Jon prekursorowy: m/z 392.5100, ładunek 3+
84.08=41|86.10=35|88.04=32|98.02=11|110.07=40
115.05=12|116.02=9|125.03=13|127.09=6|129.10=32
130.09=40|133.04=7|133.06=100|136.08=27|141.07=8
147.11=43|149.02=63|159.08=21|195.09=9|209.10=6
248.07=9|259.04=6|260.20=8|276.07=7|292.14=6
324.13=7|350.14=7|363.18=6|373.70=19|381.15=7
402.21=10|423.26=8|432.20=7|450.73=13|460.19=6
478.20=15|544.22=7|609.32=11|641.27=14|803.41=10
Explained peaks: 147.11 -> y(1) +K, 260.20 -> y(2) +I, 423.26 -> y(3) +Y, 609.32 -> y(5) +AD, 373.70 -> y(6) 2+ +H, 803.41 -> y(7) +G, 402.21 -> y(7) 2+, 450.73 -> y(8) 2+ +P, 276.07 -> b(2) +DC[Carbamidomethyl], 129.10 -> y(1)-H2O, 130.09 -> y(1)-NH3, 88.04 -> a(1), 248.07 -> a(2), 195.09 -> internal GH, 209.10 -> internal HA, 292.14 -> internal PGH, 324.13 -> internal HAD, 350.14 -> internal ADY, 363.18 -> internal PGHA, 381.15 -> internal GHAD, 478.20 -> internal PGHAD, 641.27 -> internal PGHADY, 84.08 -> immonium K-NH3, 86.10 -> immonium L/I, 110.07 -> immonium H, 133.04 -> immonium C(cam), 136.08 -> immonium Y
Leading candidate: DC[Carbamidomethyl]PGHADYIK - high, 99%
Modified residues: carbamidomethylation on C2; Chemical formula: C50H74N14O17S; Mass error: +0.4 ppm; Bonds covered: 7 of 9; Measured neutral mass: 1174.508 Da

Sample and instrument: The sample analysed here came from Borreliella burgdorferi. Experimental condition: strain: B31-5A4; method: Q Exactive.